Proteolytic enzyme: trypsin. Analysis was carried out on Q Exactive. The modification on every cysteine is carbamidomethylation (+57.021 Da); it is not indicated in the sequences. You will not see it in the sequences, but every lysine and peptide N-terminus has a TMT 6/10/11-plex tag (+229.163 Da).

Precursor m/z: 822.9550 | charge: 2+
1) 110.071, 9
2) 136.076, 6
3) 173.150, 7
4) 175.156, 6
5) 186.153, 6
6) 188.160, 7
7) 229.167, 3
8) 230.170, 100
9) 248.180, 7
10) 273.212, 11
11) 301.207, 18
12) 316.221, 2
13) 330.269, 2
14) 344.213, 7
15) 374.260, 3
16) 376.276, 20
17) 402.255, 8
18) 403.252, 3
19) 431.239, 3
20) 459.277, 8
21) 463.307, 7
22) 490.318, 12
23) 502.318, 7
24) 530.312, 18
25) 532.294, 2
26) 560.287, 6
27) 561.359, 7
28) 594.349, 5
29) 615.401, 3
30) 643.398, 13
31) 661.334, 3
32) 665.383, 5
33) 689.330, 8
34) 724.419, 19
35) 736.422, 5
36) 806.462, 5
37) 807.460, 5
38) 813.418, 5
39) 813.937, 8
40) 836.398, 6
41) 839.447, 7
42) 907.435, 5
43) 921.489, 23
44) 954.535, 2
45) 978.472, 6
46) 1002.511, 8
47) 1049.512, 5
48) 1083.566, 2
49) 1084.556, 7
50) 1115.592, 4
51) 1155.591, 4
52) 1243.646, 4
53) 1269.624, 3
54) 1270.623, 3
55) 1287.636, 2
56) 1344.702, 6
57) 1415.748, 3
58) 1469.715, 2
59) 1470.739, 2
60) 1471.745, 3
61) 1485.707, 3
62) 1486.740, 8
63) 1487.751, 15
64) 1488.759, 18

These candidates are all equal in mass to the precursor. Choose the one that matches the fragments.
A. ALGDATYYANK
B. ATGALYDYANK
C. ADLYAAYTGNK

B
Ion types: b and y; matched: 10 for A, 19 for B and 6 for C.

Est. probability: 99%
Peaks accounted for:
- y1, 376.276
- y2, 490.318
- y3, 561.359
- y4, 724.419
- y5, 839.447
- y6, 1002.511
- y7, 1115.592
- y9, 1243.646
- y10, 1344.702
- b1, 301.207
- b2, 402.255
- b3, 459.277
- b4, 530.312
- b5, 643.398
- b6, 806.462
- b7, 921.489
- b8, 1084.556
- b9, 1155.591
- b10, 1269.624
- a1, 273.212
- a2, 374.260
- a4, 502.318
- a5, 615.401
- immonium Y, 136.076
- tag ion, 230.170
- b10 iso1, 1270.623
Probable second peptide in the scan: NSEEFAAAMSK/2 at m/z 821.93, with y2 463.307, b3 560.287, y3 594.349, y4 665.383, b4 689.330, y5 736.422, y6 807.460, b5 836.398, b6 907.435, y7 954.535, b7 978.472, b8 1049.512, y8 1083.566